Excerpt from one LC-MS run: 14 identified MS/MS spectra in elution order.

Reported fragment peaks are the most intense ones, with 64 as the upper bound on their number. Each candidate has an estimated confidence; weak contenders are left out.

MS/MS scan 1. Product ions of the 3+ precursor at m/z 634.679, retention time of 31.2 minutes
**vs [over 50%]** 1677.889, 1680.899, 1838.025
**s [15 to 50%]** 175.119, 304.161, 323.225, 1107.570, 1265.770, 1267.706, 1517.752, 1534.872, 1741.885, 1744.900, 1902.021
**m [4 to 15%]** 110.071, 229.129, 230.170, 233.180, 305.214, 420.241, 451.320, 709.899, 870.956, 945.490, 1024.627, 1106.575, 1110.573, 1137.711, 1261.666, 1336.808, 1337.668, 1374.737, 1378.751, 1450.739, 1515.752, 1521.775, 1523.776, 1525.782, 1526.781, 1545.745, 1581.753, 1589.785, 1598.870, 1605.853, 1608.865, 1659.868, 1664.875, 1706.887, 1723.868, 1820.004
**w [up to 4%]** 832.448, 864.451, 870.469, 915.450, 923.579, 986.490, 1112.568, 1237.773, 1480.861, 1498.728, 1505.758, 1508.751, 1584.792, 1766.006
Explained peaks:
- 175.12: y1 +R
- 304.16: y2 +E
- 420.24: b1 +(tmtpro)-D
- 923.58: b3 +K(tmtpro)A
- 1024.63: b4 +T
- 1137.71: b5 +L
- 1265.77: b6 +Q
- 1336.81: b7 +A
- 1598.87: b9 +M(ox)D
- 864.45: b10^2 +E
- 915.45: y8-CH4SO
- 986.49: y9-CH4SO
- 1534.87: b9-CH4SO
- 1237.77: a6
- 1902.02: prec
- 305.21: whole tag
Peptide: (tmtpro)-DK(tmtpro)ATLQAM(ox)DER (confidence 0.90)
Modifications: a TMTpro tag on the N-terminus, a TMTpro tag on K2 and oxidation on M8 | Matched intensity: 23% | Observed mass: 1901.015 Da

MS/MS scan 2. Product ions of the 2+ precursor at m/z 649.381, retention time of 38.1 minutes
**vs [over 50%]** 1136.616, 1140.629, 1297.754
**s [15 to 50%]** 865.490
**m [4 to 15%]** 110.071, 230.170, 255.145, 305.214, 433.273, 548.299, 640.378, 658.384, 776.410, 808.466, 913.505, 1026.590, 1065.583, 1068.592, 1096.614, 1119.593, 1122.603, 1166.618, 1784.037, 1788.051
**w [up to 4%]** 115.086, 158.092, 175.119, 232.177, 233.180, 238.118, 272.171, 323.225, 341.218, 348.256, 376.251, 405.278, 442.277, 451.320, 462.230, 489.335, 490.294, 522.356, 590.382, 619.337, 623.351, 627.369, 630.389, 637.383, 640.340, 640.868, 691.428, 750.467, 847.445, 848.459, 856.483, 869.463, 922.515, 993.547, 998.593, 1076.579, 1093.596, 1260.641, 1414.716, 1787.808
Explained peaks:
- 175.12: y1 +R
- 272.17: y2 +P
- 442.28: y4 +GL
- 640.38: y6 +PT
- 808.47: y8 +PA
- 865.49: y9 +G
- 433.27: b1 +(tmtpro)-Q
- 490.29: b2 +G
- 658.38: b4 +PA
- 856.48: b6 +PT
- 913.51: b7 +G
- 1026.59: b8 +L
- 158.09: y1-NH3
- 255.15: y2-NH3
- 623.35: y6-NH3
- 848.46: y9-NH3
- 405.28: a1
- 630.39: a4
- 998.59: a8
- 640.87: prec-NH3^2
- 1297.75: prec
- 305.21: whole tag
Peptide: (tmtpro)-QGPAPTGLPR (confidence 0.99)
Modifications: a TMTpro tag on the N-terminus | Matched intensity: 38% | Observed mass: 1296.747 Da

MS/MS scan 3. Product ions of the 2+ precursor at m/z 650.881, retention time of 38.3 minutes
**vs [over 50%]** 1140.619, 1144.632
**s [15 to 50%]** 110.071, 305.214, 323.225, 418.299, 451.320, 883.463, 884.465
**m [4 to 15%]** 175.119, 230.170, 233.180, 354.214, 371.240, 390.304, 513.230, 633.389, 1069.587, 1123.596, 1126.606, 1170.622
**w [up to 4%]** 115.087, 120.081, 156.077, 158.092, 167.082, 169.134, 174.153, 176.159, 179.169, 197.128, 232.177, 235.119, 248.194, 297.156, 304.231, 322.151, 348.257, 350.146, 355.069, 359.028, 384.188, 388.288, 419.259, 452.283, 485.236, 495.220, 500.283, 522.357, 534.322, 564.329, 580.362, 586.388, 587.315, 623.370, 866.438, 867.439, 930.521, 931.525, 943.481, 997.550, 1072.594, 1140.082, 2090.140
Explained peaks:
- 175.12: y1 +R
- 371.24: y3 +PV
- 500.28: y4 +E
- 587.32: y5 +S
- 883.46: y8 +PAQ
- 418.30: b1 +(tmtpro)-I
- 586.39: b3 +PA
- 930.52: b6 +QSE
- 158.09: y1-NH3
- 354.21: y3-NH3
- 866.44: y8-NH3
- 390.30: a1
- 305.21: whole tag
Peptide: (tmtpro)-IPAQSEPVR (confidence 0.99)
Modifications: a TMTpro tag on the N-terminus | Matched intensity: 23% | Observed mass: 1299.747 Da

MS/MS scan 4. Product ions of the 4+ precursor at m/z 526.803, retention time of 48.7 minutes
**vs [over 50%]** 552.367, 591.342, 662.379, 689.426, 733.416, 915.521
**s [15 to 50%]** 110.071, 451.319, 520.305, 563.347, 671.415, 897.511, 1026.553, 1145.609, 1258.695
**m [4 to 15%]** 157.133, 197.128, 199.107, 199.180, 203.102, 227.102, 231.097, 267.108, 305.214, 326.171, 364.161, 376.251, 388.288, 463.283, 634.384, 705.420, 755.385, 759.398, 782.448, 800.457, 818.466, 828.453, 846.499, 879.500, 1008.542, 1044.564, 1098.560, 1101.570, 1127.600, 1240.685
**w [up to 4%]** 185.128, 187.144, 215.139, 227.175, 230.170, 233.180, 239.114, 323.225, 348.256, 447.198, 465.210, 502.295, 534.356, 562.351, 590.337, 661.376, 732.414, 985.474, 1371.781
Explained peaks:
- 451.32: y1 +K(tmtpro)
- 552.37: y2 +T
- 689.43: y3 +H
- 818.47: y4 +E
- 915.52: y5 +P
- 1044.56: y6 +E
- 1145.61: y7 +T
- 1258.70: y8 +I
- 1371.78: y9 +I
- 376.25: b1 +(tmtpro)-A
- 463.28: b2 +S
- 520.31: b3 +G
- 591.34: b4 +A
- 662.38: b5 +A
- 733.42: b6 +A
- 846.50: b7 +I
- 534.36: y2-H2O
- 671.42: y3-H2O
- 800.46: y4-H2O
- 897.51: y5-H2O
- 1026.55: y6-H2O
- 1127.60: y7-H2O
- 1240.69: y8-H2O
- 502.30: b3-H2O
- 348.26: a1
- 563.35: a4
- 634.38: a5
- 705.42: a6
- 157.13: internal AI-CO
- 185.13: internal AI
- 187.14: internal IT-CO
- 197.13: internal IT-H2O
- 199.11: internal EP-CO
- 199.18: internal II-CO
- 203.10: internal TE-CO
- 215.14: internal IT
- 227.10: internal EP
- 227.18: internal II
- 231.10: internal TE
- 239.11: internal HT
- 267.11: internal EH
- 364.16: internal PEH
- 465.21: internal PEHT
- 110.07: imm H
- 305.21: whole tag
Peptide: (tmtpro)-ASGAAAIITEPEHTK(tmtpro) (confidence 0.99)
Modifications: a TMTpro tag on the N-terminus and a TMTpro tag on K15 | Matched intensity: 92% | Observed mass: 2103.183 Da

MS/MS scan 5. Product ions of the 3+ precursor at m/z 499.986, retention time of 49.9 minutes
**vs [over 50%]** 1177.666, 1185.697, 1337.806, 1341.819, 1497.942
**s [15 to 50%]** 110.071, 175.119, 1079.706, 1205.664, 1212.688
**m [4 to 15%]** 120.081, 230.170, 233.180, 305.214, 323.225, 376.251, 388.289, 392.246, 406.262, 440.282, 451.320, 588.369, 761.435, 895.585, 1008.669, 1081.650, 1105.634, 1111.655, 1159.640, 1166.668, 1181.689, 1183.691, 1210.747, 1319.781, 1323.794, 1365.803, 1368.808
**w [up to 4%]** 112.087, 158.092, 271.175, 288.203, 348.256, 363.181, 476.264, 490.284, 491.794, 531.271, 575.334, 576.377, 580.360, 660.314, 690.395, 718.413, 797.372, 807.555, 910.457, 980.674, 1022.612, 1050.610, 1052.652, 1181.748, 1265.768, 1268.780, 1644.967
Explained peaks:
- 175.12: y1 +R
- 288.20: y2 +L
- 490.28: y4 +AM
- 690.40: y6 +SL
- 761.44: y7 +A
- 895.59: b3 +(tmtpro)-K(tmtpro)AS
- 1008.67: b4 +L
- 1079.71: b5 +A
- 1210.75: b6 +M
- 158.09: y1-NH3
- 271.18: y2-NH3
- 980.67: a4
- 1497.94: prec
- 112.09: imm R-NH3
- 305.21: whole tag
Peptide: (tmtpro)-K(tmtpro)ASLAMLR (confidence 0.90)
Modifications: a TMTpro tag on the N-terminus and a TMTpro tag on K1 | Matched intensity: 21% | Observed mass: 1496.936 Da

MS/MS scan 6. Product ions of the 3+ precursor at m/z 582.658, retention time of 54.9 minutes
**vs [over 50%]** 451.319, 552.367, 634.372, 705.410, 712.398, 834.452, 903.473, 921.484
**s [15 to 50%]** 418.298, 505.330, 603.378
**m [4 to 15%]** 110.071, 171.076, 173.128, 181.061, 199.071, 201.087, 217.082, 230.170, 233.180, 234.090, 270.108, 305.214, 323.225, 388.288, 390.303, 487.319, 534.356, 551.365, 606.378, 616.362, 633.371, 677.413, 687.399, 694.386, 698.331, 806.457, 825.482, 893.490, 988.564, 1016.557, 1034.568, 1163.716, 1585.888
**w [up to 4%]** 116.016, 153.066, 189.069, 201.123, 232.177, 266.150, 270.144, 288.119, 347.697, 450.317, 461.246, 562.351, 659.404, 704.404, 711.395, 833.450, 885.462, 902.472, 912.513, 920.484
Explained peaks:
- 451.32: y1 +K(tmtpro)
- 552.37: y2 +T
- 712.40: y3 +C(cam)
- 825.48: y4 +L
- 912.51: y5 +S
- 418.30: b1 +(tmtpro)-I
- 505.33: b2 +S
- 634.37: b3 +E
- 705.41: b4 +A
- 834.45: b5 +E
- 921.48: b6 +S
- 1034.57: b7 +L
- 534.36: y2-H2O
- 694.39: y3-H2O
- 347.70: y3-H2O^2
- 487.32: b2-H2O
- 616.36: b3-H2O
- 687.40: b4-H2O
- 903.47: b6-H2O
- 1016.56: b7-H2O
- 390.30: a1
- 606.38: a3
- 677.41: a4
- 806.46: a5
- 893.49: a6
- 173.13: internal SL-CO
- 199.07: internal SE-H2O
- 201.09: internal EA
- 201.12: internal SL
- 217.08: internal SE
- 270.11: internal SEA-H2O
- 288.12: internal SEA
- 305.21: whole tag
Peptide: (tmtpro)-ISEAESLC(cam)TK(tmtpro) (confidence 0.99)
Modifications: a TMTpro tag on the N-terminus, carbamidomethylation on C8 and a TMTpro tag on K10 | Matched intensity: 83% | Observed mass: 1744.952 Da

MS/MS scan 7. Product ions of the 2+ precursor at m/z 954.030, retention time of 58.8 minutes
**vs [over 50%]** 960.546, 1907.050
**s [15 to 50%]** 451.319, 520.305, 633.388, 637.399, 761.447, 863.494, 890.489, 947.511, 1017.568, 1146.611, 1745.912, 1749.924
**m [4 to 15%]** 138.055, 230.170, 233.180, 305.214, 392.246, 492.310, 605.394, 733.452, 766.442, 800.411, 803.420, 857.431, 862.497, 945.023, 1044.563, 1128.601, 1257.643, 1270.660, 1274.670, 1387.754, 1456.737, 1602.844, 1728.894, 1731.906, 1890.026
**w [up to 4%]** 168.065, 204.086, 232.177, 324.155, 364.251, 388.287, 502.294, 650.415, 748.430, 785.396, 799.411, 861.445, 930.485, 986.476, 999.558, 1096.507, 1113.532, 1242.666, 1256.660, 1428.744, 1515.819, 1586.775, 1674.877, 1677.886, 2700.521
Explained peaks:
- 451.32: y1 +K(tmtpro)
- 637.40: y2 +W
- 766.44: y3 +E
- 863.49: y4 +P
- 960.55: y5 +P
- 1017.57: y6 +G
- 1146.61: y7 +E
- 1274.67: y8 +Q
- 1387.75: y9 +L
- 1515.82: y10 +Q
- 392.25: b1 +(tmtpro)-S
- 520.31: b2 +Q
- 633.39: b3 +L
- 761.45: b4 +Q
- 890.49: b5 +E
- 947.51: b6 +G
- 1044.56: b7 +P
- 1270.66: b9 +PE
- 1456.74: b10 +W
- 748.43: y3-H2O
- 999.56: y6-H2O
- 1128.60: y7-H2O
- 1256.66: y8-H2O
- 1257.64: y8-NH3
- 502.29: b2-H2O
- 930.49: b6-NH3
- 364.25: a1
- 492.31: a2
- 605.39: a3
- 733.45: a4
- 862.50: a5
- 1242.67: a9
- 1428.74: a10
- 945.02: prec-H2O^2
- 1907.05: prec
- 324.16: internal PPE
- 305.21: whole tag
Peptide: (tmtpro)-SQLQEGPPEWK(tmtpro) (confidence 0.99)
Modifications: a TMTpro tag on the N-terminus and a TMTpro tag on K11 | Matched intensity: 74% | Observed mass: 1906.045 Da

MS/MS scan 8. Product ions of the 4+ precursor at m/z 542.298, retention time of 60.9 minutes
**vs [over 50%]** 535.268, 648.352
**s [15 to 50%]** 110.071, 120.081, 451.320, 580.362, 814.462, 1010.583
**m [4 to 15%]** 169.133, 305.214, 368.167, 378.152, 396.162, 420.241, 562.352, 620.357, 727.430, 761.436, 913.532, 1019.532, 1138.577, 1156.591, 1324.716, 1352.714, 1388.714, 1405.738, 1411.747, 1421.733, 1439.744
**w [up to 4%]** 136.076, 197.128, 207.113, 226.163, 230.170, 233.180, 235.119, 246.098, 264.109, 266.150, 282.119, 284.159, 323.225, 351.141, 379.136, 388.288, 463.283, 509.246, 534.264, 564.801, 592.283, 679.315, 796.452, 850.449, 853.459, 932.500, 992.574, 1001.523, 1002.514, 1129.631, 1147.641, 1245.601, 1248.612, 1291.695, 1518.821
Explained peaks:
- 451.32: y1 +K(tmtpro)
- 226.16: y1^2
- 580.36: y2 +E
- 727.43: y3 +F
- 814.46: y4 +S
- 913.53: y5 +V
- 1010.58: y6 +P
- 1147.64: y7 +H
- 1291.70: y9 +GS
- 1405.74: y10 +N
- 1518.82: y11 +L
- 420.24: b1 +(tmtpro)-D
- 535.27: b2 +D
- 648.35: b3 +I
- 761.44: b4 +L
- 932.50: b6 +NG
- 1019.53: b7 +S
- 1156.59: b8 +H
- 1352.71: b10 +PV
- 1439.74: b11 +S
- 562.35: y2-H2O
- 796.45: y4-H2O
- 992.57: y6-H2O
- 1129.63: y7-H2O
- 1388.71: y10-NH3
- 1001.52: b7-H2O
- 1002.51: b7-NH3
- 1138.58: b8-H2O
- 1421.73: b11-H2O
- 620.36: a3
- 1324.72: a10
- 1411.75: a11
- 169.13: internal PV-CO
- 197.13: internal PV
- 235.12: internal HP
- 264.11: internal GSH-H2O
- 266.15: internal PVS-H2O
- 282.12: internal GSH
- 284.16: internal PVS
- 396.16: internal NGSH
- 110.07: imm H
- 120.08: imm F
- 305.21: whole tag
Peptide: (tmtpro)-DDILNGSHPVSFEK(tmtpro) (confidence 0.99)
Modifications: a TMTpro tag on the N-terminus and a TMTpro tag on K14 | Matched intensity: 90% | Observed mass: 2165.163 Da

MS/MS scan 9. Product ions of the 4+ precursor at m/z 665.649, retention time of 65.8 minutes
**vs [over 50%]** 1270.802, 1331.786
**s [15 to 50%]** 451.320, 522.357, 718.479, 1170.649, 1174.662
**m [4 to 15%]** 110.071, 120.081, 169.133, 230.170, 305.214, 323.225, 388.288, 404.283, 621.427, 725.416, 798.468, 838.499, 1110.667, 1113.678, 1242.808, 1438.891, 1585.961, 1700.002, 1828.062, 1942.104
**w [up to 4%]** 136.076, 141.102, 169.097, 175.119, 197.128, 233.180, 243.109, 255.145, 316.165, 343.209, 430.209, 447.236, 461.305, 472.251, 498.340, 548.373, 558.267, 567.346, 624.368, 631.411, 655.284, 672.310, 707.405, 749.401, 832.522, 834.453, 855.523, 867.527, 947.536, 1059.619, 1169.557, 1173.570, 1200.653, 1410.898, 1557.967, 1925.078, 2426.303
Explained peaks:
- 451.32: y1 +K(tmtpro)
- 522.36: y2 +A
- 621.43: y3 +V
- 718.48: y4 +P
- 832.52: y5 +N
- 404.28: b1 +(tmtpro)-V
- 567.35: b2 +Y
- 624.37: b3 +G
- 725.42: b4 +T
- 838.50: b5 +I
- 1270.80: b6 +K(tmtpro)
- 1438.89: b8 +PA
- 1585.96: b9 +F
- 1700.00: b10 +N
- 1828.06: b11 +Q
- 1942.10: b12 +N
- 707.41: b4-H2O
- 1925.08: b12-NH3
- 1242.81: a6
- 1410.90: a8
- 1557.97: a9
- 141.10: internal PA-CO
- 169.10: internal PA
- 169.13: internal PV-CO
- 197.13: internal PV
- 243.11: internal NQ
- 316.17: internal PAF
- 430.21: internal PAFN
- 558.27: internal PAFNQ
- 672.31: internal PAFNQN
- 120.08: imm F
- 136.08: imm Y
- 305.21: whole tag
Peptide: (tmtpro)-VYGTIK(tmtpro)PAFNQNPVAK(tmtpro) (confidence 0.99)
Modifications: a TMTpro tag on the N-terminus, a TMTpro tag on K6 and a TMTpro tag on K16 | Matched intensity: 55% | Observed mass: 2658.567 Da

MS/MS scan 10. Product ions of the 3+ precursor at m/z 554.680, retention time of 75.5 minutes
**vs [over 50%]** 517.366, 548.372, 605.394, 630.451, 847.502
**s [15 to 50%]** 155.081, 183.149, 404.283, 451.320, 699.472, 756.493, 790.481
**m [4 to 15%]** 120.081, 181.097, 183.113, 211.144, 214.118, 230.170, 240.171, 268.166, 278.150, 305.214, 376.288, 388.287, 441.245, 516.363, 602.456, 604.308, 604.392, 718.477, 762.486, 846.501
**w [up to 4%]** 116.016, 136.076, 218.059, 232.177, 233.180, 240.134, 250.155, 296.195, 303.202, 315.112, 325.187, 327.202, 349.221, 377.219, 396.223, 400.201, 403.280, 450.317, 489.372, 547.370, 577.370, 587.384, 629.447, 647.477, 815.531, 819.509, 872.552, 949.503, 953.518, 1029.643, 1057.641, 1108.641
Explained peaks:
- 451.32: y1 +K(tmtpro)
- 548.37: y2 +P
- 605.39: y3 +G
- 303.20: y3^2
- 718.48: y4 +I
- 815.53: y5 +P
- 872.55: y6 +G
- 404.28: b1 +(tmtpro)-V
- 517.37: b2 +L
- 630.45: b3 +L
- 790.48: b4 +C(cam)
- 847.50: b5 +G
- 1057.64: b7 +PI
- 587.38: y3-H2O
- 376.29: a1
- 489.37: a2
- 602.46: a3
- 762.49: a4
- 819.51: a5
- 1029.64: a7
- 155.08: internal GP
- 183.15: internal PI-CO
- 211.14: internal PI
- 218.06: internal C(cam)G
- 268.17: internal GPI
- 315.11: internal C(cam)GP
- 325.19: internal GPIG
- 305.21: whole tag
Peptide: (tmtpro)-VLLC(cam)GPIGPK(tmtpro) (confidence 0.99)
Modifications: a TMTpro tag on the N-terminus, carbamidomethylation on C4 and a TMTpro tag on K10 | Matched intensity: 80% | Observed mass: 1661.018 Da

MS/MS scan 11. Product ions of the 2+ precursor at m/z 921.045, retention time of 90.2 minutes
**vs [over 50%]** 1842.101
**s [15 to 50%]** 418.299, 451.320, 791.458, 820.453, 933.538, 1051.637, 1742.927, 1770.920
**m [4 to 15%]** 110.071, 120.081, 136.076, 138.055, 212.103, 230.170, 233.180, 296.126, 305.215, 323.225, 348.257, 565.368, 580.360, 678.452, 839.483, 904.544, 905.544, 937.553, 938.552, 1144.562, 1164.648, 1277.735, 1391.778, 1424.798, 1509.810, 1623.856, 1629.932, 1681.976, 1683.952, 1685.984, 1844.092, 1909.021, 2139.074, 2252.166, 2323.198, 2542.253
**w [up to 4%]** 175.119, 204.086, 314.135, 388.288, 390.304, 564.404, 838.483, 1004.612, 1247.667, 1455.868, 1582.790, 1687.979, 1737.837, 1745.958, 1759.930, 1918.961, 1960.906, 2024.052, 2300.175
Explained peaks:
- 451.32: y1 +K(tmtpro)
- 791.46: y4 +PQD
- 904.54: y5 +L
- 418.30: b1 +(tmtpro)-L
- 565.37: b2 +F
- 678.45: b3 +L
- 838.48: b4 +C(cam)
- 937.55: b5 +V
- 390.30: a1
- 120.08: imm F
- 305.22: whole tag
Peptide: (tmtpro)-LFLC(cam)VLPQDK(tmtpro) (confidence 0.99)
Modifications: a TMTpro tag on the N-terminus, carbamidomethylation on C4 and a TMTpro tag on K10 | Matched intensity: 23% | Observed mass: 1840.075 Da
Probably co-isolated: (tmtpro)-LWSEIPSEIAIDDYDSSGASK(tmtpro)DEIK(tmtpro) [z=4] - y2 564.40, b4 820.45, b5 933.54, y8 1455.87, y10 1629.93

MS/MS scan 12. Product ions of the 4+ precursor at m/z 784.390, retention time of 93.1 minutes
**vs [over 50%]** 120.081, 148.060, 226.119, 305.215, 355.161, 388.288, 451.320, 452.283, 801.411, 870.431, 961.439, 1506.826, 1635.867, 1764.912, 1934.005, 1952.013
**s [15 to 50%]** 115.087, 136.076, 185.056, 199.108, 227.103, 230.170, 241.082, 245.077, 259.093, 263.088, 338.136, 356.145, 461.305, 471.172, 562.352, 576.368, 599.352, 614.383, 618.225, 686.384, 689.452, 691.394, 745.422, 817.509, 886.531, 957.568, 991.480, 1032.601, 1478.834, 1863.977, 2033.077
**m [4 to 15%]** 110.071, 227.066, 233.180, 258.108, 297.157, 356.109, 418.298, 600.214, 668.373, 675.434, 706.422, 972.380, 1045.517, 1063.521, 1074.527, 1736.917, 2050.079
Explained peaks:
- 148.06: y1 +E
- 263.09: y2 +D
- 618.23: y5 +PEE
- 972.38: y8 +PQE
- 452.28: b1 +(tmtpro)-F
- 599.35: b2 +F
- 686.38: b3 +S
- 801.41: b4 +D
- 961.44: b5 +C(cam)
- 1074.53: b6 +L
- 1506.83: b7 +K(tmtpro)
- 1635.87: b8 +E
- 1764.91: b9 +E
- 1863.98: b10 +V
- 2050.08: b12 +SV
- 245.08: y2-H2O
- 600.21: y5-H2O
- 668.37: b3-H2O
- 1478.83: a7
- 1736.92: a9
- 1045.52: prec^3
- 199.11: internal EP-CO
- 226.12: internal PQ
- 227.10: internal EP
- 241.08: internal EE-H2O
- 258.11: internal QE
- 259.09: internal EE
- 338.14: internal EPE-H2O
- 355.16: internal PQE
- 356.15: internal EPE
- 471.17: internal PEED
- 562.35: internal K(tmtpro)E
- 675.43: internal LK(tmtpro)E
- 691.39: internal K(tmtpro)EE
- 706.42: internal C(cam)LK(tmtpro)
- 120.08: imm F
- 305.22: whole tag
Peptide: (tmtpro)-FFSDC(cam)LK(tmtpro)EEVSVLPQEPEEDE (confidence 0.99)
Modifications: a TMTpro tag on the N-terminus, carbamidomethylation on C5 and a TMTpro tag on K7 | Matched intensity: 64% | Observed mass: 3133.531 Da

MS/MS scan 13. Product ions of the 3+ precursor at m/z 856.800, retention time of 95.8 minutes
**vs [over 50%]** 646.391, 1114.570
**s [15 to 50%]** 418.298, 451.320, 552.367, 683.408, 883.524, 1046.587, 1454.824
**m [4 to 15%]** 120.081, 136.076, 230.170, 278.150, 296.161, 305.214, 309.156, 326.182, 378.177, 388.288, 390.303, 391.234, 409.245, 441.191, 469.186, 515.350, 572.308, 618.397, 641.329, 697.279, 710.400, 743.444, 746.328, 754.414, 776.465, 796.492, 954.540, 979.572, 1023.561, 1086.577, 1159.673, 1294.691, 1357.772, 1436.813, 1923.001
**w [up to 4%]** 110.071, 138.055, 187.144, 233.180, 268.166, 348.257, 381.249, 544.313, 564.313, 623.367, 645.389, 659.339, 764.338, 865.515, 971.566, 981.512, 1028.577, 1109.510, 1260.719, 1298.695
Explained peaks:
- 451.32: y1 +K(tmtpro)
- 552.37: y2 +T
- 683.41: y3 +M
- 796.49: y4 +L
- 883.52: y5 +S
- 1046.59: y6 +Y
- 1159.67: y7 +L
- 1260.72: y8 +T
- 1357.77: y9 +P
- 1454.82: y10 +P
- 1923.00: y14
- 418.30: b1 +(tmtpro)-L
- 515.35: b2 +P
- 646.39: b3 +M
- 743.44: b4 +P
- 954.54: b6 +PN
- 1114.57: b7 +C(cam)
- 865.52: y5-H2O
- 1028.58: y6-H2O
- 1436.81: y10-H2O
- 390.30: a1
- 618.40: a3
- 1086.58: a7
- 278.15: internal PPT-H2O
- 296.16: internal PPT
- 309.16: internal PPN
- 409.25: internal PPTL
- 469.19: internal PPNC(cam)
- 572.31: internal PPTLY
- 659.34: internal PPTLYS
- 697.28: internal PMPPNC(cam)
- 136.08: imm Y
- 305.21: whole tag
Peptide: (tmtpro)-LPMPPNC(cam)PPTLYSLMTK(tmtpro) (confidence 0.99)
Modifications: a TMTpro tag on the N-terminus, carbamidomethylation on C7 and a TMTpro tag on K17 | Matched intensity: 80% | Observed mass: 2567.378 Da

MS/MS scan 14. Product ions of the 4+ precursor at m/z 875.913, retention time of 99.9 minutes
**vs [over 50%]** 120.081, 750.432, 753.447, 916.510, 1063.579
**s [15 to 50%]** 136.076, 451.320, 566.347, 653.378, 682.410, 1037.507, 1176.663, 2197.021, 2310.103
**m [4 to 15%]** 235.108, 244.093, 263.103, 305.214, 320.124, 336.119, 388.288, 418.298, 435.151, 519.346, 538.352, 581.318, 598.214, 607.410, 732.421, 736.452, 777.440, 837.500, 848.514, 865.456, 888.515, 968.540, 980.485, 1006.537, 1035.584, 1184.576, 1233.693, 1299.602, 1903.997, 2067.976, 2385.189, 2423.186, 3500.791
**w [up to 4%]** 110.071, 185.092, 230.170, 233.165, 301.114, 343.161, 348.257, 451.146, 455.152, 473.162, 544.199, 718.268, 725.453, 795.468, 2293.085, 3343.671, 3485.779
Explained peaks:
- 451.32: y1 +K(tmtpro)
- 566.35: y2 +D
- 653.38: y3 +S
- 750.43: y4 +P
- 865.46: y5 +D
- 980.49: y6 +D
- 1037.51: y7 +G
- 1184.58: y8 +F
- 1299.60: y9 +D
- 418.30: b1 +(tmtpro)-L
- 519.35: b2 +T
- 682.41: b3 +Y
- 753.45: b4 +A
- 916.51: b5 +Y
- 1063.58: b6 +F
- 1176.66: b7 +I
- 1233.69: b8 +G
- 732.42: y4-H2O
- 725.45: a4
- 888.52: a5
- 1035.58: a6
- 185.09: internal PS
- 235.11: internal YA
- 244.09: internal GDA
- 263.10: internal FD
- 301.11: internal GGDA
- 320.12: internal FDG
- 336.12: internal DGY
- 343.16: internal IGGD
- 435.15: internal DFGD
- 451.15: internal DGYD
- 120.08: imm F
- 136.08: imm Y
- 305.21: whole tag
Peptide: (tmtpro)-LTYAYFIGGDAGDAFDGYDFGDDPSDK(tmtpro) (confidence 0.99)
Modifications: a TMTpro tag on the N-terminus and a TMTpro tag on K27 | Matched intensity: 79% | Observed mass: 3499.623 Da

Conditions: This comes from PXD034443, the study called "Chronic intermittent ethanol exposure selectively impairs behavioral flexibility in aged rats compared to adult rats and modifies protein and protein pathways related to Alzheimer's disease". The specimen is from Rattus norvegicus. Sample conditions: material: hippocampus; time: aged (70 weeks old at start); tmt mix: ethanol gavage and water gavage rats; fraction: 23. Proteolytic enzyme: trypsin. Tandem mass spectra were obtained on Q Exactive HF.